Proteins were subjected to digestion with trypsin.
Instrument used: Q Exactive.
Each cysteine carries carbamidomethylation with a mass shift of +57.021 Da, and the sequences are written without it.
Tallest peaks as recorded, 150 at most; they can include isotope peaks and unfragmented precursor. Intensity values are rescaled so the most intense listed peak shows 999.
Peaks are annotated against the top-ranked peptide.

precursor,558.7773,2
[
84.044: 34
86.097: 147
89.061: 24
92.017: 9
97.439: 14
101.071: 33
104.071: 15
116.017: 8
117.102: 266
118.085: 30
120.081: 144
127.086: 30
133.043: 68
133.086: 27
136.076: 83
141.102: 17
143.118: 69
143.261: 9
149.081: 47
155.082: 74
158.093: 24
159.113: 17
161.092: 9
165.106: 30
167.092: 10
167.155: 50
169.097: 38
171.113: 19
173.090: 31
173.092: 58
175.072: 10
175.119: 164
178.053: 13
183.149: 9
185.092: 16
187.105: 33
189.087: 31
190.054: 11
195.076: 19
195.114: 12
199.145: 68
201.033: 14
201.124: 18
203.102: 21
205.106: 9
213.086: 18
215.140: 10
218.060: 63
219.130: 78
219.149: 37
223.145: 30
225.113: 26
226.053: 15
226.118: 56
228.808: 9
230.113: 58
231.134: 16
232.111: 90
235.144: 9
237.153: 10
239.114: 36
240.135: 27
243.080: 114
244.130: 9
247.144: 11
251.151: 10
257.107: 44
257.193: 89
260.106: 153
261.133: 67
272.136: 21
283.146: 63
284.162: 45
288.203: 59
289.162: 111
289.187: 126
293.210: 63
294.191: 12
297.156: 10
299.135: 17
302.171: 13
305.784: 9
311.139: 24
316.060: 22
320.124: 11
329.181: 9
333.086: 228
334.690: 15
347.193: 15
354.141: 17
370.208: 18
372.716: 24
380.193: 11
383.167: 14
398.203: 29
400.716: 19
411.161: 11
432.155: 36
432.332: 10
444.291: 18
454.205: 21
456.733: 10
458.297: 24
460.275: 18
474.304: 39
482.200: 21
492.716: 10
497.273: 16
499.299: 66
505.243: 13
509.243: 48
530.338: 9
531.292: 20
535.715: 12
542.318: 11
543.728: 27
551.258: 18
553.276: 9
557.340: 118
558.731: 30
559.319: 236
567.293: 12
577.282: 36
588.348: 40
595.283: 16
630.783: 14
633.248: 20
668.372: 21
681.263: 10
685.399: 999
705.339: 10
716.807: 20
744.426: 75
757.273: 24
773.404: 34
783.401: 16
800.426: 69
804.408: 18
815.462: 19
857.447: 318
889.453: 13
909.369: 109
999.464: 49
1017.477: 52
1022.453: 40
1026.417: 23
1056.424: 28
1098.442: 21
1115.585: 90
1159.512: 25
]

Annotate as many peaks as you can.
175.119 is y1, 288.203 is y2, 474.304 is y4, 588.348 is y5, 685.399 is y6, 800.426 is y7, 400.716 is y7++, 857.447 is y8, 1017.477 is y9, 509.243 is y9++, 260.106 is b2, 432.155 is b4, 158.093 is y1-NH3, 668.372 is y6-NH3, 334.690 is y6-NH3++, 783.401 is y7-NH3, 999.464 is y9-H2O, 232.111 is a2, 299.135 is int. PNS, 333.086 is int. CGD, 398.203 is int. PNSV, 86.097 is imm. L/I, 133.043 is imm. C(cam)

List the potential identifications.
VCGDPNSVLR
Match probability: 99%

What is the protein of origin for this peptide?
RRM domain-containing protein (LOC112276952, A0A7I4CMA8, Physcomitrium patens), residues 261 to 270; it is shared, with other genes numbering 1.

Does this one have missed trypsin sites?
Zero.

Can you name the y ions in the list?
y1, y2, y4, y5, y6, y7, y8 and y9.